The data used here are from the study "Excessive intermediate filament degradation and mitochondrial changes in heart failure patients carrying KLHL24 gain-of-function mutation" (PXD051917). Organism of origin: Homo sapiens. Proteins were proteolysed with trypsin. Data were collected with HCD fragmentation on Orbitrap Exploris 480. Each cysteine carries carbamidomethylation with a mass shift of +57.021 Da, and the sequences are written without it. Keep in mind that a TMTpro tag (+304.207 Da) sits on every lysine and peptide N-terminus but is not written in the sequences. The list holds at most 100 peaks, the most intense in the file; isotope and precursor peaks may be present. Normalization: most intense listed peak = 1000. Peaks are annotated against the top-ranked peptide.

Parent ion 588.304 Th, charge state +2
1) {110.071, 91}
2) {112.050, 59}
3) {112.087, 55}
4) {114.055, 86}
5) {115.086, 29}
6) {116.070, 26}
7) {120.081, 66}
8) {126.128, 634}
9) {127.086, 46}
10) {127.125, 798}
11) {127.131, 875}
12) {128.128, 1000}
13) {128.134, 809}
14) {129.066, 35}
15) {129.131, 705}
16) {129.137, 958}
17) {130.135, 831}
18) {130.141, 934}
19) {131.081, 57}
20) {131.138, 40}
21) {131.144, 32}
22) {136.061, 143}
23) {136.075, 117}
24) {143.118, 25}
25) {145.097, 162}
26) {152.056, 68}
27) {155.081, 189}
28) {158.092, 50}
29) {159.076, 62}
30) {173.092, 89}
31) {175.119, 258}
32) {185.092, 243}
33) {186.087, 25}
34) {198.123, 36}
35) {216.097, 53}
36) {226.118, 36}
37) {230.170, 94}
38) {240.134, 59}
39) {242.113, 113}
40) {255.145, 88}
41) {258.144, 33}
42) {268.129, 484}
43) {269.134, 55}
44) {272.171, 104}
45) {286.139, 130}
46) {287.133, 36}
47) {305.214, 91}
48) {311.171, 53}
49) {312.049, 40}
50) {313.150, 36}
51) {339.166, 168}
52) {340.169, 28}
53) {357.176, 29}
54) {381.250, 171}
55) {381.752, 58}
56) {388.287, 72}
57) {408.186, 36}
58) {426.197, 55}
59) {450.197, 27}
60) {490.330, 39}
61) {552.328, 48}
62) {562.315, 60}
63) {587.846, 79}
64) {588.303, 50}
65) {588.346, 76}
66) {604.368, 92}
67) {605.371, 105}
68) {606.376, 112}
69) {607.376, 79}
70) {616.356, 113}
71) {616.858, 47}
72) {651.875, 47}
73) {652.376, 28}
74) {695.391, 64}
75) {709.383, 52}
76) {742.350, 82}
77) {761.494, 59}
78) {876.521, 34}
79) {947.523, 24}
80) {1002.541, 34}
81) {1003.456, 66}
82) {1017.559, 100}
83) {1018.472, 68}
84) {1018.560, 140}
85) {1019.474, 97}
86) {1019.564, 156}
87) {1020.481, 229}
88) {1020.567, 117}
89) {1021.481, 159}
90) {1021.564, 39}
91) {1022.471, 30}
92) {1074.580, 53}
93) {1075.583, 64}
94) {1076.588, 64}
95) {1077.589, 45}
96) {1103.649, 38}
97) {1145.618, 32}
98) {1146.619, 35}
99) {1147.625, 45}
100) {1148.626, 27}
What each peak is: y1 (175.119); y6 (742.350); b3 (562.315); b4 (709.383); y1-NH3 (158.092); y2-NH3 (287.133); y3-NH3 (450.197); parent++ (588.303); imm. R-NH3 (112.087); imm. F (120.081); imm. Y (136.075); whole tag (305.214); tag reporter (126.128); tag reporter (127.125); tag reporter (127.131); tag reporter (128.128); tag reporter (128.134); tag reporter (129.131); tag reporter (129.137); tag reporter (130.135); tag reporter (130.141); tag reporter (131.138); tag reporter (131.144)
Top candidate: EGAFYER
Confidence: 90%
Modifications: only the fixed ones
Monoisotopic mass: 1174.5943 Da
Order not shown by the fragments: G2-A3, Y5-E6